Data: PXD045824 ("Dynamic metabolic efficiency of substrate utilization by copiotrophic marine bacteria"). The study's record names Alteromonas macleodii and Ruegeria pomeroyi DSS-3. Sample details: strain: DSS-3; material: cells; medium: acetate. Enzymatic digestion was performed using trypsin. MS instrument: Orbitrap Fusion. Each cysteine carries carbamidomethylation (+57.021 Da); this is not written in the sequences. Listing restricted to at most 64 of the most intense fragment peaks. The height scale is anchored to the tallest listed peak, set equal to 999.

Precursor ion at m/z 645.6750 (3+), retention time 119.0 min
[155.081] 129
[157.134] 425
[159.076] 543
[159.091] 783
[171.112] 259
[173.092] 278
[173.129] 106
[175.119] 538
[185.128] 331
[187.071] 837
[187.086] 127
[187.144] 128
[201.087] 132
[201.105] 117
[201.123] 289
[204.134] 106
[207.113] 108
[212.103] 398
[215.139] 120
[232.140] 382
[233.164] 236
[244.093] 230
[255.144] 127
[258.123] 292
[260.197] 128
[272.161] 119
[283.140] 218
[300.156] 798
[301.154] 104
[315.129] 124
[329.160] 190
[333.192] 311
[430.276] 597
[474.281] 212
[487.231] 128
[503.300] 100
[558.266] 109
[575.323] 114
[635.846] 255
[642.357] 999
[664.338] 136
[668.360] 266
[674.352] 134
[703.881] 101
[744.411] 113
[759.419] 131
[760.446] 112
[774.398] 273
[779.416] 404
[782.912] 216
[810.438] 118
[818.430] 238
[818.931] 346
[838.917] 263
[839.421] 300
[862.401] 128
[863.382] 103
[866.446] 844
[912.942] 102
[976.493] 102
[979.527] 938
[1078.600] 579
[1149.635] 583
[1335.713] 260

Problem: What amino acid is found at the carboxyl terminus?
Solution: Arginine, symbol R.

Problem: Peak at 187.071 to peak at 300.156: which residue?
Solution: The separation is 113.085, consistent with leucine or isoleucine (L/I) at residue mass 113.084.

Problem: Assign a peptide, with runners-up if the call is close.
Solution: DAIAGTAWAVLSHPDALAR
P(correct): 0.99
Competing matches: none found

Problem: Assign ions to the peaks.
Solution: 175.12 [y1], 430.28 [y4], 642.36 [y6], 779.42 [y7], 866.45 [y8], 979.53 [y9], 1078.60 [y10], 1149.64 [y11], 575.32 [y11 2+], 1335.71 [y12], 668.36 [y12 2+], 703.88 [y13 2+], 782.91 [y15 2+], 818.43 [y16 2+], 187.07 [b2], 300.16 [b3], 774.40 [y15-NH3 2+], 159.08 [a2], 272.16 [a3], 155.08 [internal TA-H2O], 157.13 [internal AI-CO], 171.11 [internal AV], 173.09 [internal TA], 173.13 [internal LS-CO], 185.13 [internal AI], 201.12 [internal LS], 258.12 [internal AW], 329.16 [internal AWA], 159.09 [imm. W], 818.93 [y16 2+ isotope]

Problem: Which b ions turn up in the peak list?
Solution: b2 and b3.

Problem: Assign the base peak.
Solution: At m/z 642.357: y6, corresponding to the last 6 residues (PDALAR), charge 1+.

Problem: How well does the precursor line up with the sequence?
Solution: The error is +1.1 ppm relative to the theoretical m/z of 645.6743.

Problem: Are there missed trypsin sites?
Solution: None.